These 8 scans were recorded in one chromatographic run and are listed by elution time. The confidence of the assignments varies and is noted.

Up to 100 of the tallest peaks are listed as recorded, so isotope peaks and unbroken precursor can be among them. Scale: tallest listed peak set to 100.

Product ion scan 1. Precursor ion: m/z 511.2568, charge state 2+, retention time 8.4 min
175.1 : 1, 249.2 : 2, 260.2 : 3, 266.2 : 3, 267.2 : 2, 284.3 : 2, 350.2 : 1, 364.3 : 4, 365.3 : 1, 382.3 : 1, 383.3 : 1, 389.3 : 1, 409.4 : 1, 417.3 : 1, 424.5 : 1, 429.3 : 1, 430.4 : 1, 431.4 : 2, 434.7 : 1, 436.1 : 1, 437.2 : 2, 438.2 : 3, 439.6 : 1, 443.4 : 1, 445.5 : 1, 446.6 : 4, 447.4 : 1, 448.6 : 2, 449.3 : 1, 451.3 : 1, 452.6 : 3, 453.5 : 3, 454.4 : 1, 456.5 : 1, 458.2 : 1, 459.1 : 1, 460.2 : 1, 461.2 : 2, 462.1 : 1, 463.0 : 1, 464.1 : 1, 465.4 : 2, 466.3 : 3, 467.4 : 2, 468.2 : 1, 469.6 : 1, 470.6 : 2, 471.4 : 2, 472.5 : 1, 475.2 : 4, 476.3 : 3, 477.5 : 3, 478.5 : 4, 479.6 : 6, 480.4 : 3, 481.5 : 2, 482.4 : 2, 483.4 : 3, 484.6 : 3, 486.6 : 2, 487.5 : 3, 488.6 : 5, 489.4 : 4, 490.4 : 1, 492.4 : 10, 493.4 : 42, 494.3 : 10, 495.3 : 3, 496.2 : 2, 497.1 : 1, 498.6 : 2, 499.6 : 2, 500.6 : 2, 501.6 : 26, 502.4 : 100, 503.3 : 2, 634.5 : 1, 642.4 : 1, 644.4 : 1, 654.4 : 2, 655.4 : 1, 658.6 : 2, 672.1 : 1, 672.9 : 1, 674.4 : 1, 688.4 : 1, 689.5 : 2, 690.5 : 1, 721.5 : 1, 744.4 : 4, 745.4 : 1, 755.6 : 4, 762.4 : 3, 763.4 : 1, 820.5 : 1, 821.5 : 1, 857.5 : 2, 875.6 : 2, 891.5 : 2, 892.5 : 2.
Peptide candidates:
* EHTHQEIK - 50%
Fragment annotation:
260.2: y2
502.4: precursor-H2O(2+)
654.4: y5
655.4: y5+i
744.4: b6-H2O
745.4: b6-H2O+i
755.6: y6
762.4: b6
763.4: b6+i

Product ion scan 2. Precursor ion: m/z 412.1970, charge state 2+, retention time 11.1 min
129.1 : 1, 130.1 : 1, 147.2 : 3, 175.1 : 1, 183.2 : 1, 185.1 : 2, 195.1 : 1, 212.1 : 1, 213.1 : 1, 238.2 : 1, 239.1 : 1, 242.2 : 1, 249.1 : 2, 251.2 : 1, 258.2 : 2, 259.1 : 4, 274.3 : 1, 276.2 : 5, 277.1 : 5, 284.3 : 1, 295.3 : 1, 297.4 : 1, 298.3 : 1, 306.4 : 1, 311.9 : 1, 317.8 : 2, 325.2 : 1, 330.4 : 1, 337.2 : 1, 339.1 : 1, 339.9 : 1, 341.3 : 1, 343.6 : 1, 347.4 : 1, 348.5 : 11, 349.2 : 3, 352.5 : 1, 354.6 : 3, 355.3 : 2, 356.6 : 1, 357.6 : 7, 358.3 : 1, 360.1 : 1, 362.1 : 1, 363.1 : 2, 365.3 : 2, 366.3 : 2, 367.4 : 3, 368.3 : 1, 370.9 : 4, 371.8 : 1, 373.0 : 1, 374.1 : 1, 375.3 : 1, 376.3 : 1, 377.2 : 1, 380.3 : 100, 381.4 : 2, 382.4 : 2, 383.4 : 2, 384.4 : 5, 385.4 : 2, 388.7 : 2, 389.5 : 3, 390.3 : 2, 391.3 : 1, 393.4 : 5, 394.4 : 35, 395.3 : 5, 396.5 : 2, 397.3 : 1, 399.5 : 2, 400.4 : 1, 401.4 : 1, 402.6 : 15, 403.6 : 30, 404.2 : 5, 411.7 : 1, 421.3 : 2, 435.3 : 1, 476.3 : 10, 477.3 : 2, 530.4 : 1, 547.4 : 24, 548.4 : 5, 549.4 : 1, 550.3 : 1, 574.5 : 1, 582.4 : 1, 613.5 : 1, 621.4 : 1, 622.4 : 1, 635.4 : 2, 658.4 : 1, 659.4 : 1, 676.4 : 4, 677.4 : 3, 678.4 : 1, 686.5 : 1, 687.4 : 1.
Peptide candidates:
* M(ox)Q(deam)ASIEK - 99%
Fragment annotation:
147.2: y1
249.1: a2
258.2: y2-H2O
276.2: y2
277.1: b2
389.5: y3
403.6: precursor-H2O(2+)
476.3: y4
477.3: y4+i
547.4: y5
548.4: b5
549.4: b5+i
676.4: y6
677.4: b6
678.4: b6+i

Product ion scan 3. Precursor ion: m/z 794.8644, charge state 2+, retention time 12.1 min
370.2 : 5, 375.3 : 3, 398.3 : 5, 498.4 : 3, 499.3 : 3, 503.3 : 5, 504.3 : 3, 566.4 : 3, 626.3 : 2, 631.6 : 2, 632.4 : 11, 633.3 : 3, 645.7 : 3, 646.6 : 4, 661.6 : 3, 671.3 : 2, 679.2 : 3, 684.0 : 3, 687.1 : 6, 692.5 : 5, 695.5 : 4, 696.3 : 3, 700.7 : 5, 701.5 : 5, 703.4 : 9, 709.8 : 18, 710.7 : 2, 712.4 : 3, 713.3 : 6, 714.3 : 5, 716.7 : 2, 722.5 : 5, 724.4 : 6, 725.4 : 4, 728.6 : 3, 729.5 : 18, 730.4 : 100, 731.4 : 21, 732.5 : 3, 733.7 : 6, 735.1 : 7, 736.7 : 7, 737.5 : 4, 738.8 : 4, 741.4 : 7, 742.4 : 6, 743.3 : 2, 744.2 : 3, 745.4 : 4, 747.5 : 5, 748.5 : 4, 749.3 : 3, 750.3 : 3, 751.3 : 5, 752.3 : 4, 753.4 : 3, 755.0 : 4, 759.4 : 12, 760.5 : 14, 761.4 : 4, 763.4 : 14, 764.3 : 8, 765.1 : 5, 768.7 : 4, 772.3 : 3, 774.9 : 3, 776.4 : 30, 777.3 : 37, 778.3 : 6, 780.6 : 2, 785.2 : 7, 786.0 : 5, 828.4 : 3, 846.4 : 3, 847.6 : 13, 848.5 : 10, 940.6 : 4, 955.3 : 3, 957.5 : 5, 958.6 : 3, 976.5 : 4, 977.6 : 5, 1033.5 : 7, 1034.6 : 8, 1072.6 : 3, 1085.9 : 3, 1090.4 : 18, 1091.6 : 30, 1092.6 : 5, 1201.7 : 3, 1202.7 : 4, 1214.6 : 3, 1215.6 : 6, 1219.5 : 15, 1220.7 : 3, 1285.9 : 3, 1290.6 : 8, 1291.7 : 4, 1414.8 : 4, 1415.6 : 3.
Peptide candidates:
* AVQAQ(deam)GGESQQEAQ(deam)R - 85%
* AVQAQ(deam)GGESQQ(deam)EAQR - 10%
Same sequence; the site is what is uncertain.
Fragment annotation (best match):
375.3: y3
499.3: b5
504.3: y4
632.4: y5
633.3: y5+i
709.8: y13(2+)
724.4: b8-H2O
759.4: y14(2+)
760.5: y6
761.4: y6+i
847.6: y7
957.5: b10
958.6: b10+i
976.5: y8
1033.5: y9
1072.6: y10-H2O
1090.4: y10
1201.7: y11-H2O
1214.6: b12
1219.5: y11
1220.7: y11+i
1290.6: y12
1291.7: y12+i
1414.8: b14

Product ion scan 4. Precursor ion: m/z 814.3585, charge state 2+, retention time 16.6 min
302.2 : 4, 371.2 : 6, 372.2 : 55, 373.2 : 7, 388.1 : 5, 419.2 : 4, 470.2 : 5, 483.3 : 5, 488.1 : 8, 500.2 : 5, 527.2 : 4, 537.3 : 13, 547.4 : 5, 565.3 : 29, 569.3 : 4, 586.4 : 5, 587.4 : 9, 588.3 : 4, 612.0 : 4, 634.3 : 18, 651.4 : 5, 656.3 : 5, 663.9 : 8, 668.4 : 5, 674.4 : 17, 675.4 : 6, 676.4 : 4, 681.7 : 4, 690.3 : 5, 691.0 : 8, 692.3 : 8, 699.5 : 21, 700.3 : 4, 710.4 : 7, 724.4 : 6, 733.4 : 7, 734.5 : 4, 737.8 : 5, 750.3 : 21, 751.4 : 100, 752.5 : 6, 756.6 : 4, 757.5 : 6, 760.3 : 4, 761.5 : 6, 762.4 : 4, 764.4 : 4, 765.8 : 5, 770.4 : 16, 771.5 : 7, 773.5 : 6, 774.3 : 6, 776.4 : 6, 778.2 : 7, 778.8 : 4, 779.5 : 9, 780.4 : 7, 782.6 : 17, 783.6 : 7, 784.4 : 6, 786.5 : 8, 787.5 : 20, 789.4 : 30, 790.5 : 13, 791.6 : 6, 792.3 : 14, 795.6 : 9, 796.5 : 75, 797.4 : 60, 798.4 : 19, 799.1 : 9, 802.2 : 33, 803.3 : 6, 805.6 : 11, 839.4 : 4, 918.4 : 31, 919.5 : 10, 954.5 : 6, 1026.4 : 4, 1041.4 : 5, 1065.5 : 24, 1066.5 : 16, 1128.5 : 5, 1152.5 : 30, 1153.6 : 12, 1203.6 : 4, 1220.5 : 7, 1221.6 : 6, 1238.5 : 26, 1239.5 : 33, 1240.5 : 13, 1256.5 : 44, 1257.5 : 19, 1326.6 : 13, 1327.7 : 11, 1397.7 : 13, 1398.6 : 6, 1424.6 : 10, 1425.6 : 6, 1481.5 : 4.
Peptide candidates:
* TQ(deam)ASSSFQ(deam)DSSQPAGK - 95%
Fragment annotation:
302.2: b3
371.2: b4-H2O
372.2: y4 or b4-NH3
483.3: y5-NH3
500.2: y5
569.3: y6-H2O
587.4: y6
588.3: y6+i
656.3: y7-H2O
663.9: y13(2+)
674.4: y7
675.4: y7+i
692.3: b7-H2O
699.5: y14(2+)
710.4: b7
789.4: y8
790.5: y8+i
805.6: precursor-H2O(2+)
839.4: b8
918.4: y9
919.5: y9+i
954.5: b9
1041.4: b10
1065.5: y10
1066.5: y10+i
1128.5: b11
1152.5: y11
1153.6: y11+i
1238.5: b12-H2O
1239.5: y12
1240.5: y12+i
1256.5: b12
1257.5: b12+i
1326.6: y13
1327.7: y13+i
1397.7: y14
1398.6: y14+i
1424.6: b14
1425.6: b14+i
1481.5: b15

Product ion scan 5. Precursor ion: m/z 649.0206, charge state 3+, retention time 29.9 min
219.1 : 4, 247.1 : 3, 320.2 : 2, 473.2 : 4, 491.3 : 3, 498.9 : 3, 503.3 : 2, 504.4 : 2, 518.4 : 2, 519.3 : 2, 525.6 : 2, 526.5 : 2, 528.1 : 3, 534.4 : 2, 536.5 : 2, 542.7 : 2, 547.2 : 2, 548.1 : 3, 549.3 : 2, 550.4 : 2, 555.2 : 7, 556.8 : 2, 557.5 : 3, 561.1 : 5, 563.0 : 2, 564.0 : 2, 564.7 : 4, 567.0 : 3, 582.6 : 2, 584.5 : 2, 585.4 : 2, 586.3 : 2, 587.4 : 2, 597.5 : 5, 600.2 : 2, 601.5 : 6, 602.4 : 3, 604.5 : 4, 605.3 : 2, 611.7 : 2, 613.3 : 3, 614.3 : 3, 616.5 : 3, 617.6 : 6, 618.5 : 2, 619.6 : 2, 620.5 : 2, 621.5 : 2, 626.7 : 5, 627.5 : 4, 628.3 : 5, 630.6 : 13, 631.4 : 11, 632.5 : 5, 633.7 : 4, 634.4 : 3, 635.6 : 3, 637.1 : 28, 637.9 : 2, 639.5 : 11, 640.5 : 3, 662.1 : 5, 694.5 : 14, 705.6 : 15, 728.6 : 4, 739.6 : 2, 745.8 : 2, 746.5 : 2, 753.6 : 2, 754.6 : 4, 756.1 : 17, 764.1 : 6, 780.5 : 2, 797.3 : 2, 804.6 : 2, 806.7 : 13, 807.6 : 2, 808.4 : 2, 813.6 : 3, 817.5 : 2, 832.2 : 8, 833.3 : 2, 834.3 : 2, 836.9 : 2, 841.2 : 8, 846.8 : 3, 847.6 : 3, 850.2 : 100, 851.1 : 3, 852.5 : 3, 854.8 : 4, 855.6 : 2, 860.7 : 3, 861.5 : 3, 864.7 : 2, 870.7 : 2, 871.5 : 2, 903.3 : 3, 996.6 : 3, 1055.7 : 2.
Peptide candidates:
* FVSTTSQ(deam)NTQLVRPPIR - 50%
* FVSTTSQNTQ(deam)LVRPPIR - 25%
* FVSTTSQN(deam)TQLVRPPIR - 10%
Same sequence; the site is what is uncertain.
Fragment annotation (best match):
219.1: a2
247.1: b2
597.5: y10(2+)
705.6: y12(2+)
756.1: y13(2+)
806.7: y14(2+)
841.2: y15-H2O(2+)
850.2: y15(2+)

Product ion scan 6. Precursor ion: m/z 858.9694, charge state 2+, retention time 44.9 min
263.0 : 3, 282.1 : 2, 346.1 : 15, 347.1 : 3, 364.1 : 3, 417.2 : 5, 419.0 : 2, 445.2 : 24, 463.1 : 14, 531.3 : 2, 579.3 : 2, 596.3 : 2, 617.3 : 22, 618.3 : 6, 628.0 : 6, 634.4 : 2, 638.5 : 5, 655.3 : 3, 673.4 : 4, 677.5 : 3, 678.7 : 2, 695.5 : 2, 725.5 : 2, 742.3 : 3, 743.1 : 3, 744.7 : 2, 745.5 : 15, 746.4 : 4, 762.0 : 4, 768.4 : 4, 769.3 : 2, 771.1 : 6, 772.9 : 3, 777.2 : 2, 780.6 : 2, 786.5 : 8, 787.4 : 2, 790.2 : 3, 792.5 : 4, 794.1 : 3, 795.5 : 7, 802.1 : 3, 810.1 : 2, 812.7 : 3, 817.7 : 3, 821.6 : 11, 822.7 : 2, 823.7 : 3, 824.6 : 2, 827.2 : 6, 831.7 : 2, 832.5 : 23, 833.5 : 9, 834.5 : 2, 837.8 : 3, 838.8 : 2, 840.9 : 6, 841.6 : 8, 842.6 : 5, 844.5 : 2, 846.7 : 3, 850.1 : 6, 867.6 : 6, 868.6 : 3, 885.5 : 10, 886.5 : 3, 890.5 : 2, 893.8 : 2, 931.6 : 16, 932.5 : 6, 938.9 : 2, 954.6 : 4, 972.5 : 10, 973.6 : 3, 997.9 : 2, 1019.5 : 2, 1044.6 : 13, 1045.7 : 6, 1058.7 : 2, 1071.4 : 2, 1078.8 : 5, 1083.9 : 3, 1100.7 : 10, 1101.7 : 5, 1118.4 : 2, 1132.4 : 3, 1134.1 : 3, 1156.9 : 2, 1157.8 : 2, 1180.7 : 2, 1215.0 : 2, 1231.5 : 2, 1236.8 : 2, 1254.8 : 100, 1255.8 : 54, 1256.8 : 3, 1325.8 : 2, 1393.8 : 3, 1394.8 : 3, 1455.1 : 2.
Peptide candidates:
* DM(ox)TVPILVSKPPVFTG - 99%
Fragment annotation:
346.1: b3-H2O
364.1: b3
445.2: b4-H2O
463.1: b4
617.3: y6
618.3: y6+i
655.3: b6-H2O
673.4: b6
745.5: y7
746.4: y7+i
768.4: b7-H2O
769.3: b7-H2O+i
786.5: b7
787.4: b7+i
821.6: b15(2+)
832.5: y8
833.5: y8+i
885.5: b8
886.5: b8+i
931.6: y9
932.5: y9+i
954.6: b9-H2O
972.5: b9
973.6: b9+i
1044.6: y10
1045.7: y10+i
1100.7: b10
1101.7: b10+i
1157.8: y11
1180.7: b11-NH3
1236.8: y12-H2O
1254.8: y12
1255.8: y12+i
1393.8: b13
1394.8: b13+i

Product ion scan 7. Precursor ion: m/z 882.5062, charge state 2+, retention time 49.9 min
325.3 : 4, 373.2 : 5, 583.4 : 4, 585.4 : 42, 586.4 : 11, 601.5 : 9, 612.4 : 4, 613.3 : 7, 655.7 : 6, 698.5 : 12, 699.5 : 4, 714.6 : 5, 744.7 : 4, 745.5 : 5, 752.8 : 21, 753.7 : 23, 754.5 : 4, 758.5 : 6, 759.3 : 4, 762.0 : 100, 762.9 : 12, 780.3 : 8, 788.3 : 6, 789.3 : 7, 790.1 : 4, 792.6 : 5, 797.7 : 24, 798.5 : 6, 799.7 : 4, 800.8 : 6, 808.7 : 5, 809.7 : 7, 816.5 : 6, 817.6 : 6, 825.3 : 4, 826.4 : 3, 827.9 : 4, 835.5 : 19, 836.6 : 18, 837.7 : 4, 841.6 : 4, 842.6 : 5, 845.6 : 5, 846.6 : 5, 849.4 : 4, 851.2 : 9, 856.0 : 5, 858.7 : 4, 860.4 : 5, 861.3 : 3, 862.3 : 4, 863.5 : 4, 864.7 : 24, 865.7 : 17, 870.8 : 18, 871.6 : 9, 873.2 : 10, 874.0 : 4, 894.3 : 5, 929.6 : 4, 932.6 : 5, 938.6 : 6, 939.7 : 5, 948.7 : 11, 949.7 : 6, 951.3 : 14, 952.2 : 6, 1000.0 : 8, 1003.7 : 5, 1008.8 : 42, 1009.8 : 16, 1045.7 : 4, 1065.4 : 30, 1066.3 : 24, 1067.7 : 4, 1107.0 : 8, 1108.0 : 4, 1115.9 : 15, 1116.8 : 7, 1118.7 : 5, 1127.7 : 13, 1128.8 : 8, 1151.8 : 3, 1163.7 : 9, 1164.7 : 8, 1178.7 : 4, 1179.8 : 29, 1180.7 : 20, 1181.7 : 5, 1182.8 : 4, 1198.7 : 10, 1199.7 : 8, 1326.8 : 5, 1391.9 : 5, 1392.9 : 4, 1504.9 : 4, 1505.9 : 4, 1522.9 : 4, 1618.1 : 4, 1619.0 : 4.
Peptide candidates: no confident match

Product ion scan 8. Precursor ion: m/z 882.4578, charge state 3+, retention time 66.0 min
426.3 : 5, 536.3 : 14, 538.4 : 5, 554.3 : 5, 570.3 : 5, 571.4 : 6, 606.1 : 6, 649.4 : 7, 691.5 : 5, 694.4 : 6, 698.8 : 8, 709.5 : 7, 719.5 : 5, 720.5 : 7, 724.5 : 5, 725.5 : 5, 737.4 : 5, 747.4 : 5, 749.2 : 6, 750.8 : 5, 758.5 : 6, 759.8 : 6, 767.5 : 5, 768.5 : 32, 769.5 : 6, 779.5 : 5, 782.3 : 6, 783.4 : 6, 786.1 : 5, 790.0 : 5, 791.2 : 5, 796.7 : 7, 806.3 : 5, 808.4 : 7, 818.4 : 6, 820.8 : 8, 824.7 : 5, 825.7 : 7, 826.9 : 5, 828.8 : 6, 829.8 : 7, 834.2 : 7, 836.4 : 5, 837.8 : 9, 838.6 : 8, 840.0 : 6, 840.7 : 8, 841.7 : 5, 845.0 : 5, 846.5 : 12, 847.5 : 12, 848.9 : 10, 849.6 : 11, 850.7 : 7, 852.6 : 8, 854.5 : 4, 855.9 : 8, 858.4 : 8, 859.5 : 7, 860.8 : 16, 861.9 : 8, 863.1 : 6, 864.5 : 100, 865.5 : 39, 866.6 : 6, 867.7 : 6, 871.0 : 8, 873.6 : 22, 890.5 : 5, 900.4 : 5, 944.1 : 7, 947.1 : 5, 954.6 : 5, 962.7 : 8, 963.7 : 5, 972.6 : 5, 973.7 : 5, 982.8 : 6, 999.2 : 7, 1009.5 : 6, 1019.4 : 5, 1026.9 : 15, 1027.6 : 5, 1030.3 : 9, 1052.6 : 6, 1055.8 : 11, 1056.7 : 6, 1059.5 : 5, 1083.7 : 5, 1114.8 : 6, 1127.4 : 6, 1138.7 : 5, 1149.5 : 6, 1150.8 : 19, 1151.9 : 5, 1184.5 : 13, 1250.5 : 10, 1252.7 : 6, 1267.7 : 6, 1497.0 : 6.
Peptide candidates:
* EISQETAVNPVDIVSTLQ(deam)ALQ(deam)M(ox)LK - 85%
Fragment annotation:
536.3: y4
649.4: y5
720.5: y6
837.8: y15(2+)
840.7: b8-H2O
841.7: b8-H2O+i
849.6: y7
850.7: y7+i
858.4: b8
944.1: y17(2+)
962.7: y8
972.6: b9
1030.3: y19(2+)
1055.8: b20(2+)
1150.8: y10
1151.9: y10+i
1250.5: b23(2+)

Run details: Taxon: Homo sapiens. Recorded for this sample: strain: HEK293T; material: cells; treatment: bait: MALAT1-targeting guide RNA; method: CARPID proximity labelling, LC-MS/MS. The enzyme used for digestion was trypsin. Fragment masses are of low resolution, good to about 0.5 m/z.